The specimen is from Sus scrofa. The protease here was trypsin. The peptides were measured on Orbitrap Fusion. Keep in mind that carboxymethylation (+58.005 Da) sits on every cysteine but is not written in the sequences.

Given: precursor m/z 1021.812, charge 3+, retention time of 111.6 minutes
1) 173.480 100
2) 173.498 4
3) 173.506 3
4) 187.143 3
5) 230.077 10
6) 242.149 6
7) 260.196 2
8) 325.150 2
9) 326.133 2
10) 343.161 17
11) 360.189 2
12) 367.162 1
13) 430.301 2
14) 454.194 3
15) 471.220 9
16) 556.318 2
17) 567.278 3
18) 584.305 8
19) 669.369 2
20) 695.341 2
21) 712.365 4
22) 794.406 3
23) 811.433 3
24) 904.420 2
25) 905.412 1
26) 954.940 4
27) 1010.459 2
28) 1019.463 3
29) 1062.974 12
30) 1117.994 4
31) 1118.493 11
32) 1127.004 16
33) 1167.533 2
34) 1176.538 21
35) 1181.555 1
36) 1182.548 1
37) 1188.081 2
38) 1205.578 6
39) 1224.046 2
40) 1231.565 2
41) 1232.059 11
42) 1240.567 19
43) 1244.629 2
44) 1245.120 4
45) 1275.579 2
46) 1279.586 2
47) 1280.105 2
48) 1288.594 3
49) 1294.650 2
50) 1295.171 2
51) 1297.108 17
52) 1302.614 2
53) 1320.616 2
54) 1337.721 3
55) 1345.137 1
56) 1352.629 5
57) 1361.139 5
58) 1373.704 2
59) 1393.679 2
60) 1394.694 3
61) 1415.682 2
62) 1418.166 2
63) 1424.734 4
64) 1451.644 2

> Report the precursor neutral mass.
With 1.00728 as the proton mass, (m/z − 1.00728) × 3 = 3062.414 Da.

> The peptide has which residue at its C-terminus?
That is lysine (K).

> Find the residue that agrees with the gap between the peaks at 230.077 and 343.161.
Difference 113.084, in line with leucine or isoleucine (L/I) (residue mass 113.084).

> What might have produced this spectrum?
1) NDLQLQVQSETENLMDAEERCEGLIK (high)

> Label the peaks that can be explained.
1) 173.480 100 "?"
2) 173.498 4 "?"
3) 173.506 3 "?"
4) 187.143 3 "y3++"
5) 230.077 10 "b2"
6) 242.149 6 "internal LQ"
7) 260.196 2 "y2"
8) 325.150 2 "b3-H2O"
9) 326.133 2 "b3-NH3"
10) 343.161 17 "b3"
11) 360.189 2 "?"
12) 367.162 1 "?"
13) 430.301 2 "y4"
14) 454.194 3 "b4-NH3"
15) 471.220 9 "b4"
16) 556.318 2 "?"
17) 567.278 3 "b5-NH3"
18) 584.305 8 "b5"
19) 669.369 2 "?"
20) 695.341 2 "b6-NH3"
21) 712.365 4 "b6"
22) 794.406 3 "b7-NH3"
23) 811.433 3 "b7"
24) 904.420 2 "y15++"
25) 905.412 1 "?"
26) 954.940 4 "y16++"
27) 1010.459 2 "y17-H2O++"
28) 1019.463 3 "y17++"
29) 1062.974 12 "y18++"
30) 1117.994 4 "y19-H2O++"
31) 1118.493 11 "y19-NH3++"
32) 1127.004 16 "y19++"
33) 1167.533 2 "y20-H2O++"
34) 1176.538 21 "y20++"
35) 1181.555 1 "?"
36) 1182.548 1 "?"
37) 1188.081 2 "?"
38) 1205.578 6 "y10"
39) 1224.046 2 "?"
40) 1231.565 2 "y21-H2O++"
41) 1232.059 11 "y21-NH3++"
42) 1240.567 19 "y21++"
43) 1244.629 2 "?"
44) 1245.120 4 "?"
45) 1275.579 2 "?"
46) 1279.586 2 "?"
47) 1280.105 2 "?"
48) 1288.594 3 "y22-NH3++"
49) 1294.650 2 "?"
50) 1295.171 2 "?"
51) 1297.108 17 "y22++"
52) 1302.614 2 "y11-H2O"
53) 1320.616 2 "y11"
54) 1337.721 3 "?"
55) 1345.137 1 "?"
56) 1352.629 5 "y23-NH3++"
57) 1361.139 5 "y23++"
58) 1373.704 2 "?"
59) 1393.679 2 "?"
60) 1394.694 3 "?"
61) 1415.682 2 "?"
62) 1418.166 2 "?"
63) 1424.734 4 "?"
64) 1451.644 2 "y12"

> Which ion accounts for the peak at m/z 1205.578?
m/z 1205.578 = y10; the last 10 residues (AEERCEGLIK), charge 1+.

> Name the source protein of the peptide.
Myosin heavy chain 13 (A0A8D2C2N1), residues 889 to 914 (shared; other genes: 4).